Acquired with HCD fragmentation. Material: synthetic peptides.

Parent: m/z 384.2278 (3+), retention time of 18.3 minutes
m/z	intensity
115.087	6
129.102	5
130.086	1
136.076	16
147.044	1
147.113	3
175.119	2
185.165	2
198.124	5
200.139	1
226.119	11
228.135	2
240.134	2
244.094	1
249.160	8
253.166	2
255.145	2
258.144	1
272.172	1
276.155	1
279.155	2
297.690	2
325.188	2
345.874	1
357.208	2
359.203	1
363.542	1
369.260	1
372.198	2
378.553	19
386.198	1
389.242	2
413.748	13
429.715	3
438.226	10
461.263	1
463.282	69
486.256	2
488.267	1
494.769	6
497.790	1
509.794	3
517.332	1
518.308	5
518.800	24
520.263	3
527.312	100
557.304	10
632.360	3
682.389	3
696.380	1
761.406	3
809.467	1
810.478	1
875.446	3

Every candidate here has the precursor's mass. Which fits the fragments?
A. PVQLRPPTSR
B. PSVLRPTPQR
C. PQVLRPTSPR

The answer is C, PQVLRPTSPR. Count of matched b and y ions: 8 for A, 2 for B and 12 for C.

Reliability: 99%
Peak labels:
| m/z | ion |
|---|---|
| 527.31 | y9++ |
| 463.28 | y8++ |
| 518.80 | y9-NH3++ |
| 378.55 | p-NH3+++ |
| 413.75 | y7++ |
| 226.12 | b2 |
| 557.30 | y5 |
| 518.31 | y9-H2O++ |
| 198.12 | a2 |
| 357.21 | y6++ |
| 255.15 | y2-NH3 |
| 297.69 | b5++ |
| 325.19 | b3 |
| 175.12 | y1 |
| 228.14 | internal-QV |
| 279.16 | y5++ |
| 369.26 | internal-VLR |
| 200.14 | internal-QV-CO |
| 272.17 | y2 |
| 696.38 | y6-NH3 |
| 359.20 | y3 |
| 810.48 | y7-NH3 iso1 |
| 809.47 | y7-NH3 |